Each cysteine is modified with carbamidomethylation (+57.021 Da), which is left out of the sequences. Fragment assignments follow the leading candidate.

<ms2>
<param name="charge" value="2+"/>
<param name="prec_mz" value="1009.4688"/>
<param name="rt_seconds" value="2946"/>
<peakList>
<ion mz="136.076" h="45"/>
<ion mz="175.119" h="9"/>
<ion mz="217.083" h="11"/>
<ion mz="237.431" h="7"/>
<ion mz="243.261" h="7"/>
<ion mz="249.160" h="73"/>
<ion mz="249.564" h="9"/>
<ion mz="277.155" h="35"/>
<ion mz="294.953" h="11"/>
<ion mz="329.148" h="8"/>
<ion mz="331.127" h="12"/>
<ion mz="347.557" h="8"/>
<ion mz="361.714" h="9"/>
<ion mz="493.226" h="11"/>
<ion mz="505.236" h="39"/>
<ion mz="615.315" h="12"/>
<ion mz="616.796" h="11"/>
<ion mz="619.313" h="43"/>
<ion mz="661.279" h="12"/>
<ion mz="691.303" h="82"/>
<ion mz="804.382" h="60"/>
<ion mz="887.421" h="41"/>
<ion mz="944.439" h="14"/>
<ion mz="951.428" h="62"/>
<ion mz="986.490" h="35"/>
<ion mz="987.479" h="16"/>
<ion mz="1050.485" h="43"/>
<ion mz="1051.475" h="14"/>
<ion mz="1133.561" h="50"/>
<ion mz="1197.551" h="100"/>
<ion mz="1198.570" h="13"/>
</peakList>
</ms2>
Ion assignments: y1 +R at 175.12 | y5 at 505.24 | y7 +GE at 691.30 | y8 +L at 804.38 | y9 +M[Oxidation] at 951.43 | y10 +V at 1050.49 | y11 +F at 1197.55 | b2 +YL at 277.16 | b4 +DT at 493.23 | y9-CH4SO at 887.42 | y10-CH4SO at 986.49 | y11-CH4SO at 1133.56 | a2 at 249.16 | internal DT at 217.08 | internal GGDV at 329.15 | internal DTGG at 331.13 | Imm-Y at 136.08
Candidates, best first:
* YLDTGGDVFVM[Oxidation]LGEGGESR (99%)
Calculated monoisotopic mass: 2016.9099 Da
Explained intensity: 79%
Bonds covered: 9 of 18
Taxon: Homo sapiens
Measured neutral mass: 2016.923 Da

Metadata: organism=Homo sapiens. Proteolysis was carried out with trypsin. Fragmented using HCD.